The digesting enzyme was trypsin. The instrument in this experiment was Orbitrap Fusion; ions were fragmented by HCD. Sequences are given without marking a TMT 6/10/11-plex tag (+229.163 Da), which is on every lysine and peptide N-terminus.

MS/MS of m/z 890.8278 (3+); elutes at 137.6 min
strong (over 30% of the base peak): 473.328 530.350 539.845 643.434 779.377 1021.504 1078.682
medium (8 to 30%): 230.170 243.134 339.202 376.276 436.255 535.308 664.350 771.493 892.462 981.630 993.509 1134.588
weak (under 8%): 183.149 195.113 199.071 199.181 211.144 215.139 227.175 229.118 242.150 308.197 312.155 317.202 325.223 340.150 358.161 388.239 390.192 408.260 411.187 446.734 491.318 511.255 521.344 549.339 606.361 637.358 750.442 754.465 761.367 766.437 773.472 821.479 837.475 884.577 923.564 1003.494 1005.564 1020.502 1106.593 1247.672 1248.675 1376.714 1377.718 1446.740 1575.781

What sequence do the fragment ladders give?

Precursor at m/z 890.8278 and 3+, hence neutral mass 2669.462 Da.

y series, C-terminal residue first, counted from water plus a proton (19.018):
y1 376.276: +357.258 = K(+229.16)
y2 473.328: +97.052 = P
y3 530.350: +57.022 = G
y4 643.434: +113.084 = L/I
y5 771.493: +128.059 = Q
y6 884.577: +113.084 = L/I
y7 981.630: +97.053 = P
y8 1078.682: +97.052 = P
Whole peptide (MH+) minus the last y ion: 1591.79 = a gap (residues unknown)

b series, read from the N-terminus, starting from a proton (1.007):
b1 317.202: +316.195 = S with the terminal +229.16
b2 388.239: +71.037 = A
b3 535.308: +147.069 = F
b4 664.350: +129.042 = E
b5 779.377: +115.027 = D
b6 892.462: +113.085 = L/I
b7 1021.504: +129.042 = E
b8 1134.588: +113.084 = L/I
b9 1247.672: +113.084 = L/I
b10 1376.714: +129.042 = E

The complement of y 1078.682 lies 216.08 from b 1376.714: a gap, perhaps C + L/I, or D + T, or E + S

Together the steps give SAFEDLELLE(216.08 Da)PPLQLGPK, with each open stretch written as its mass. L stands for leucine or isoleucine, which have the same mass.

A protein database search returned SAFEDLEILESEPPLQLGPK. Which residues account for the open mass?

216.08: SE, 216.075 by calculation
Whole peptide: calculated 2669.457 Da, measured 2669.462.

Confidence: 99%
Matched peaks:
| m/z | ion |
|---|---|
| 183.15 | int. PL-CO |
| 195.11 | int. PP |
| 199.18 | int. IL-CO |
| 211.14 | int. PL |
| 215.14 | int. LE-CO |
| 227.18 | int. IL |
| 229.12 | int. DL |
| 230.17 | whole tag |
| 242.15 | int. LQ |
| 243.13 | int. LE |
| 308.20 | int. PPL |
| 317.20 | b1 |
| 339.20 | int. PLQ |
| 340.15 | int. EDL-H2O |
| 358.16 | int. EDL |
| 376.28 | y1 |
| 388.24 | b2 |
| 411.19 | int. SEPP |
| 436.26 | int. PPLQ |
| 473.33 | y2 |
| 491.32 | y7^2+ |
| 530.35 | y3 |
| 535.31 | b3 |
| 539.85 | y8^2+ |
| 549.34 | int. PPLQL |
| 606.36 | int. PPLQLG |
| 643.43 | y4 |
| 664.35 | b4 |
| 754.47 | y5-NH3 |
| 761.37 | b5-H2O |
| 771.49 | y5 |
| 779.38 | b5 |
| 884.58 | y6 |
| 892.46 | b6 |
| 981.63 | y7 |
| 993.51 | a7 |
| 1003.49 | b7-H2O |
| 1021.50 | b7 |
| 1078.68 | y8 |
| 1106.59 | a8 |
| 1134.59 | b8 |
| 1247.67 | b9 |
| 1248.68 | b9 isotope |
| 1376.71 | b10 |
| 1377.72 | b10 isotope |